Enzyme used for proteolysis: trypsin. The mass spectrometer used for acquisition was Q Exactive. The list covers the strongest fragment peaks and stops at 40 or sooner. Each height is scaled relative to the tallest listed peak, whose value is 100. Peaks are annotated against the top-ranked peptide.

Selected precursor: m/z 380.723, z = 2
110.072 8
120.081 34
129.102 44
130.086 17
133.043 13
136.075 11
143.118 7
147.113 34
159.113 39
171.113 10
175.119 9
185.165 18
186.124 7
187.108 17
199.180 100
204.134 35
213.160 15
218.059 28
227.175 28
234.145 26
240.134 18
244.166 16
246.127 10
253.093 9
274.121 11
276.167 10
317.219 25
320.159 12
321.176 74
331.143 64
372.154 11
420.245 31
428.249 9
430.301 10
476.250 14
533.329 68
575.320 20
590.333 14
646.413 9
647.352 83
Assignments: 147.113 -> y1+ +K | 204.134 -> y2+ +G | 317.219 -> y3+ +I | 430.301 -> y4+ +L | 590.333 -> y5+ +C[+57.0215] | 647.352 -> y6+ +G | 171.113 -> b2+ +IG | 331.143 -> b3+ +C[+57.0215] | 129.102 -> y1-H2O+ | 130.086 -> y1-NH3+ | 186.124 -> y2-H2O+ | 187.108 -> y2-NH3+ | 143.118 -> a2+ | 133.043 -> imm C(cam)
Top candidate: IGC[+57.0215]LIGK - tentative, 45%; or IGC[+57.0215]IIGK - tentative, 45%
Measured neutral mass: 759.431 Da